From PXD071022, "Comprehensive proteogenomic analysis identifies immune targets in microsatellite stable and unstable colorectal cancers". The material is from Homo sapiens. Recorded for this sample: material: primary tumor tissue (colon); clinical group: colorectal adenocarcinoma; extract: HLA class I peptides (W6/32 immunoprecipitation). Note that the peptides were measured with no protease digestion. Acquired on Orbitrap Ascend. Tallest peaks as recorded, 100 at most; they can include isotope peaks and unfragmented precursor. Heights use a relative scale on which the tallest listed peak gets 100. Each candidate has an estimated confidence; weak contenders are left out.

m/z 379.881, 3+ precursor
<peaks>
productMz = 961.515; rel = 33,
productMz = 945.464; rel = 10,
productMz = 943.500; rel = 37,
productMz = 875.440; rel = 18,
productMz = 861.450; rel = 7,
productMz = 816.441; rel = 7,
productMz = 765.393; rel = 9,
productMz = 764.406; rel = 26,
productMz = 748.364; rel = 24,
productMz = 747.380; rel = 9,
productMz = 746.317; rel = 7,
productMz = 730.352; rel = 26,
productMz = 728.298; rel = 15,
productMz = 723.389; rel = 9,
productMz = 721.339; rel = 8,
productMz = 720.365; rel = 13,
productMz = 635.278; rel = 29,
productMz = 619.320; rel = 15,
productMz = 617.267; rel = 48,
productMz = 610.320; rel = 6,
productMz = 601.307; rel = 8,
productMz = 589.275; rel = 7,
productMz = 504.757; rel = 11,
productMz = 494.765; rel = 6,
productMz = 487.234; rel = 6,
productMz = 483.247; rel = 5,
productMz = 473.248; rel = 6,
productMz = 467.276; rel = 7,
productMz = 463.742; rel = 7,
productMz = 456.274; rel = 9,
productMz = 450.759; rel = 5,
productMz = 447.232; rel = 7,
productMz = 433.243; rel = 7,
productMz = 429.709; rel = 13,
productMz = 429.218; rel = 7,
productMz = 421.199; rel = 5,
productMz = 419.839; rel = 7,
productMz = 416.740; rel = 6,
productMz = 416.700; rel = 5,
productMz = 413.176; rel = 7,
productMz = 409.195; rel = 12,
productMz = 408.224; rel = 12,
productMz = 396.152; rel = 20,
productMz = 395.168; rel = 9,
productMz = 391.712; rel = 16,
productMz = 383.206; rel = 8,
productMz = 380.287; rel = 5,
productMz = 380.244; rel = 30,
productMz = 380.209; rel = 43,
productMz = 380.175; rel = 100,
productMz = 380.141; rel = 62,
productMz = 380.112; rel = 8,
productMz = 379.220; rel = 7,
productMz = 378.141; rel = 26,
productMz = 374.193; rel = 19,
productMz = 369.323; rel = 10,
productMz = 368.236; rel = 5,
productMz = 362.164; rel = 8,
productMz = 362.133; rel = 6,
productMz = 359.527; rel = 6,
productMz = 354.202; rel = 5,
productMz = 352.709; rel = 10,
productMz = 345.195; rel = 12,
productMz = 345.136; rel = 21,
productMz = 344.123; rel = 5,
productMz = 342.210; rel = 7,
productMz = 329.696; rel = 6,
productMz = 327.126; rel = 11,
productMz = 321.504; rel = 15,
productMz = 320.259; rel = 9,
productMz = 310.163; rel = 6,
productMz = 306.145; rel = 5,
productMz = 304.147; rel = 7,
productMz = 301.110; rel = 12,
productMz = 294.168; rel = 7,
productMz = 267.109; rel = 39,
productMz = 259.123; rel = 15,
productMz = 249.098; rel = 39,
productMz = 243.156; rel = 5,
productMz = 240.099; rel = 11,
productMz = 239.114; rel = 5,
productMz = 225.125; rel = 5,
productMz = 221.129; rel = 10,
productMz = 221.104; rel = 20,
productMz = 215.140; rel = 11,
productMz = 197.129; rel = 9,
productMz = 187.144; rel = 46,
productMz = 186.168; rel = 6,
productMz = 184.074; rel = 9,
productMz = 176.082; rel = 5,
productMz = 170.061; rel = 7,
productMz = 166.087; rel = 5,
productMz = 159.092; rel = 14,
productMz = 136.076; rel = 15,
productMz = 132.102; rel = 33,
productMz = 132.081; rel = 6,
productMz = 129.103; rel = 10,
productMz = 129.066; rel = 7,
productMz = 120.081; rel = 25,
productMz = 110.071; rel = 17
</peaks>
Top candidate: EHEKLQQLL [confident, 98%]
Molecular formula: C50H84N14O16
Calculated monoisotopic mass: 1136.6190 Da
Explained intensity: 21%
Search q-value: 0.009
Protein match: Ribosomal RNA processing protein 36 homolog (RRP36, Q96EU6)
Location: 164-172
Organism: Homo sapiens
Precursor neutral mass: 1136.621 Da
Residues the ladder does not order: E1-H2, K4-Q6
Annotated peaks: 110.071 -> immonium H; 132.102 -> y1; 239.114 -> a2; 249.098 -> b2-H2O; 267.109 -> b2; 310.163 -> b5-H2O^2+; 374.193 -> b6-H2O^2+; 378.141 -> b3-H2O; 383.206 -> b6^2+; 396.152 -> b3; 447.232 -> b7^2+; 494.765 -> b8-H2O^2+; 619.320 -> b5-H2O; 747.380 -> b6-H2O; 748.364 -> b6-NH3; 765.393 -> b6; 875.440 -> b7-H2O